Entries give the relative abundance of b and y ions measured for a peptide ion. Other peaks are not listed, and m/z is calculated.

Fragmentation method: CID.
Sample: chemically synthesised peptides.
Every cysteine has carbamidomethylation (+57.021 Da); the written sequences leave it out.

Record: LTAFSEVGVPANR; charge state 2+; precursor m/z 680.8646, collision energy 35
> m/z:433.245 | i:0.01 | id:b4
> m/z:457.252 | i:1.00 | id:y4
> m/z:556.320 | i:0.08 | id:y5
> m/z:573.799 | i:0.02 | id:y11++
> m/z:613.342 | i:0.29 | id:y6
> m/z:649.319 | i:0.05 | id:b6
> m/z:712.410 | i:0.11 | id:y7
> m/z:748.388 | i:0.11 | id:b7
> m/z:805.409 | i:0.06 | id:b8
> m/z:841.453 | i:0.04 | id:y8
> m/z:904.477 | i:0.57 | id:b9
> m/z:928.485 | i:0.06 | id:y9
> m/z:1075.553 | i:0.02 | id:y10
> m/z:1146.590 | i:0.02 | id:y11
> m/z:1186.610 | i:0.01 | id:b12

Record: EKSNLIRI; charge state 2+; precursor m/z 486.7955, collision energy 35
> m/z:258.145 | i:0.07 | id:b2
> m/z:286.656 | i:0.02 | id:b5++
> m/z:288.203 | i:0.41 | id:y2
> m/z:314.711 | i:0.01 | id:y5++
> m/z:345.177 | i:0.05 | id:b3
> m/z:401.287 | i:0.53 | id:y3
> m/z:421.248 | i:1.00 | id:b7++
> m/z:422.274 | i:0.33 | id:y7++
> m/z:459.220 | i:0.12 | id:b4
> m/z:514.371 | i:0.30 | id:y4
> m/z:572.304 | i:0.07 | id:b5
> m/z:628.414 | i:0.65 | id:y5
> m/z:685.388 | i:0.08 | id:b6
> m/z:715.446 | i:0.72 | id:y6
> m/z:841.489 | i:0.16 | id:b7

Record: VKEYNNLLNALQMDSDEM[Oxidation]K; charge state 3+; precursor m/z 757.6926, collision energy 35
> m/z:228.171 | i:0.02 | id:b2
> m/z:294.148 | i:0.04 | id:y2
> m/z:313.129 | i:0.02 | id:y5++
> m/z:357.213 | i:0.02 | id:b3
> m/z:374.685 | i:0.01 | id:b6++
> m/z:423.191 | i:0.06 | id:y3
> m/z:431.227 | i:0.01 | id:b7++
> m/z:436.162 | i:0.04 | id:y7++
> m/z:487.769 | i:0.03 | id:b8++
> m/z:500.192 | i:0.10 | id:y8++
> m/z:520.277 | i:0.03 | id:b4
> m/z:538.218 | i:0.16 | id:y4
> m/z:544.790 | i:0.05 | id:b9++
> m/z:556.734 | i:0.14 | id:y9++
> m/z:580.309 | i:0.34 | id:b10++
> m/z:592.252 | i:0.07 | id:y10++
> m/z:625.250 | i:0.27 | id:y5
> m/z:634.320 | i:0.04 | id:b5
> m/z:636.851 | i:0.28 | id:b11++
> m/z:649.274 | i:0.11 | id:y11++
> m/z:700.880 | i:0.75 | id:b12++
> m/z:705.816 | i:0.12 | id:y12++
> m/z:740.277 | i:0.65 | id:y6
> m/z:748.362 | i:0.08 | id:b6
> m/z:762.358 | i:0.04 | id:y13++
> m/z:766.401 | i:0.06 | id:b13++
> m/z:819.379 | i:0.03 | id:y14++
> m/z:823.914 | i:0.33 | id:b14++
> m/z:861.446 | i:0.15 | id:b7
> m/z:867.430 | i:0.11 | id:b15++
> m/z:871.317 | i:1.00 | id:y7
> m/z:876.401 | i:0.03 | id:y15++
> m/z:924.943 | i:0.14 | id:b16++
> m/z:957.932 | i:0.02 | id:y16++
> m/z:974.531 | i:0.19 | id:b8
> m/z:989.465 | i:0.10 | id:b17++
> m/z:999.376 | i:0.80 | id:y8
> m/z:1022.454 | i:0.04 | id:y17++
> m/z:1062.982 | i:0.08 | id:b18++
> m/z:1086.501 | i:0.01 | id:y18++
> m/z:1088.573 | i:0.08 | id:b9
> m/z:1112.460 | i:0.17 | id:y9
> m/z:1159.611 | i:0.23 | id:b10
> m/z:1183.497 | i:0.05 | id:y10
> m/z:1272.695 | i:0.21 | id:b11
> m/z:1297.540 | i:0.06 | id:y11
> m/z:1400.753 | i:0.02 | id:b12

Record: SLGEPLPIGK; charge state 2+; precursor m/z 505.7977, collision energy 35
> m/z:201.123 | i:0.22 | id:b2
> m/z:204.134 | i:0.02 | id:y2
> m/z:258.145 | i:0.05 | id:b3
> m/z:312.708 | i:0.03 | id:y6++
> m/z:387.187 | i:0.46 | id:b4
> m/z:405.740 | i:0.02 | id:y8++
> m/z:414.271 | i:0.09 | id:y4
> m/z:462.282 | i:0.02 | id:y9++
> m/z:597.324 | i:0.06 | id:b6
> m/z:624.408 | i:1.00 | id:y6
> m/z:753.451 | i:0.04 | id:y7
> m/z:807.461 | i:0.03 | id:b8
> m/z:810.472 | i:0.68 | id:y8

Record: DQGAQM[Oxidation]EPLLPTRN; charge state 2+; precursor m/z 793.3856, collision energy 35
> m/z:301.114 | i:0.01 | id:b3
> m/z:372.151 | i:0.01 | id:b4
> m/z:470.267 | i:0.12 | id:y8++
> m/z:487.262 | i:1.00 | id:y4
> m/z:500.210 | i:0.01 | id:b5
> m/z:600.346 | i:0.17 | id:y5
> m/z:643.332 | i:0.01 | id:y11++
> m/z:647.245 | i:0.02 | id:b6
> m/z:671.843 | i:0.05 | id:y12++
> m/z:713.430 | i:0.02 | id:y6
> m/z:727.359 | i:0.09 | id:b13++
> m/z:735.872 | i:0.06 | id:y13++
> m/z:776.288 | i:0.14 | id:b7
> m/z:810.483 | i:0.21 | id:y7
> m/z:939.526 | i:0.07 | id:y8
> m/z:986.425 | i:0.11 | id:b9
> m/z:1086.561 | i:0.05 | id:y9
> m/z:1099.509 | i:0.75 | id:b10
> m/z:1214.620 | i:0.04 | id:y10
> m/z:1297.609 | i:0.01 | id:b12
> m/z:1342.678 | i:0.03 | id:y12

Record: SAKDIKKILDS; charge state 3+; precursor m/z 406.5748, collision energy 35
> m/z:159.076 | i:0.08 | id:b2
> m/z:201.603 | i:0.03 | id:b4++
> m/z:221.077 | i:0.16 | id:y2
> m/z:258.145 | i:0.02 | id:b5++
> m/z:287.171 | i:0.71 | id:b3
> m/z:288.174 | i:0.11 | id:y5++
> m/z:322.192 | i:0.16 | id:b6++
> m/z:334.161 | i:0.08 | id:y3
> m/z:352.221 | i:0.19 | id:y6++
> m/z:386.240 | i:0.17 | id:b7++
> m/z:402.198 | i:0.56 | id:b4
> m/z:408.763 | i:0.01 | id:y7++
> m/z:442.782 | i:0.09 | id:b8++
> m/z:447.245 | i:0.09 | id:y4
> m/z:466.277 | i:0.08 | id:y8++
> m/z:499.324 | i:0.28 | id:b9++
> m/z:515.282 | i:0.13 | id:b5
> m/z:530.324 | i:0.35 | id:y9++
> m/z:556.837 | i:0.44 | id:b10++
> m/z:565.843 | i:0.82 | id:y10++
> m/z:575.340 | i:1.00 | id:y5
> m/z:643.377 | i:0.06 | id:b6
> m/z:703.435 | i:0.42 | id:y6